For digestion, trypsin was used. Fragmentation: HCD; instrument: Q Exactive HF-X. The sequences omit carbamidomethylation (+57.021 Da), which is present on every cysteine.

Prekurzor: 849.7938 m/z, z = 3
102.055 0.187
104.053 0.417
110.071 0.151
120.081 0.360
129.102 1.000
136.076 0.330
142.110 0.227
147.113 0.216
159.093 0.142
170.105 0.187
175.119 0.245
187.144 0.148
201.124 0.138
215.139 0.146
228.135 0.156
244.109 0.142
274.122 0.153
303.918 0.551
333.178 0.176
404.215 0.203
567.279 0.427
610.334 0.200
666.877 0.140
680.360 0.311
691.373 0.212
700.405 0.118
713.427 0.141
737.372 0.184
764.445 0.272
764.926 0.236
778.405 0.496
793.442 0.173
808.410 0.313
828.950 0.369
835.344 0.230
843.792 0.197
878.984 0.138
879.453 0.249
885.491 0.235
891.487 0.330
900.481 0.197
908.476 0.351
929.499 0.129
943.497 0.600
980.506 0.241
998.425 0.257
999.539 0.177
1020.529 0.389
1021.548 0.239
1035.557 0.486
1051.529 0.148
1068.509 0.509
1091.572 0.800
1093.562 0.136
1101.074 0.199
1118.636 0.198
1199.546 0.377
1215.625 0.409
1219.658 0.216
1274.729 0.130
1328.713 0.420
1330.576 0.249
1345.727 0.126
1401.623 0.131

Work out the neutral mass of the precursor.
That works out to 2546.360 Da: (m/z − 1.00728) × 3.

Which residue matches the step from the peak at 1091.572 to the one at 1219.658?
Spacing 128.086 -> lysine (K), residue mass 128.095.

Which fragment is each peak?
{"immonium E": 102.055, "y1": 175.119, "y11 2+": 610.334, "y12 2+": 666.877, "y6": 691.373, "b6": 700.405, "y7": 778.405, "b15 2+": 828.950, "p-H2O 3+": 843.792, "b16 2+": 885.491, "y8": 891.487, "b8": 900.481, "y18-NH3 2+": 980.506, "b9": 999.539, "y9": 1020.529, "y10": 1091.572, "b11": 1215.625, "y11": 1219.658, "b12": 1328.713}

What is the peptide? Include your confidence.
TRLSLEAEVSELKAELSSLQTSR
Match confidence: very high